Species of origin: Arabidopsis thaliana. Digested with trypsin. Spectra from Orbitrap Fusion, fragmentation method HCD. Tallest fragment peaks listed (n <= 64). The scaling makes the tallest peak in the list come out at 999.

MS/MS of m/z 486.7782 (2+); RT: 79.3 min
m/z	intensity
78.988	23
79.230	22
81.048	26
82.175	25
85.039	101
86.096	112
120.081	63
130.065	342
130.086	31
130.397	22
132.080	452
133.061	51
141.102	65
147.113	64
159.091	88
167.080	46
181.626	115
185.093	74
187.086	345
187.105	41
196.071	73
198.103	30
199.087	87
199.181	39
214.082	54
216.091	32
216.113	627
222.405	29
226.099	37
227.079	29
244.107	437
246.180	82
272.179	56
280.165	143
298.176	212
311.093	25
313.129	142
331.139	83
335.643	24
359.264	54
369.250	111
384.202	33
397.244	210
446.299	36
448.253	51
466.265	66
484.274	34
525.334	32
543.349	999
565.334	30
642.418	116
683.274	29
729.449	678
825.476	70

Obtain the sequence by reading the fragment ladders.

Since the precursor at m/z 486.7782 has charge 2+, its neutral mass is 971.542 Da.

y series, read from the C-terminus, beginning at water plus a proton (19.018):
y1 147.113: +128.095 = K
y2 246.180: +99.067 = V
y3 359.264: +113.084 = L/I
y4 446.299: +87.035 = S
y5 543.349: +97.050 = P
y6 642.418: +99.069 = V
y7 729.449: +87.031 = S
Mass difference, last y ion to MH+: 243.10 = a gap that could be D + Q, or E + N, or G + W

Reading from the N-terminal end, the b series starts at a proton (1.007):
b2 244.107: +243.100 = a gap that could be D + Q, or E + N, or G + W
b3 331.139: +87.032 = S

The steps fix <gap 243.100>SVPSLVK, where a mass stands for residues that they leave open. Any L could be I.

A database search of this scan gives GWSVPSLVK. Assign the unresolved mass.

GW accounts for the 243.100 gap (calc. 243.101).
The peptide's calculated mass is 971.544 Da.

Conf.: near certain, 99%
Interpreted peaks: 86.096: immonium L/I; 130.086: y1-NH3; 147.113: y1; 159.091: immonium W; 167.080: internal-PS-H2O; 185.093: internal-PS; 187.105: internal-SV; 216.113: a2; 226.099: b2-H2O; 244.107: b2; 246.180: y2; 272.179: y5^2; 280.165: internal-PSL-H2O; 298.176: internal-PSL; 313.129: b3-H2O; 331.139: b3; 359.264: y3; 397.244: internal-VPSL; 446.299: y4; 525.334: y5-H2O; 543.349: y5; 642.418: y6; 729.449: y7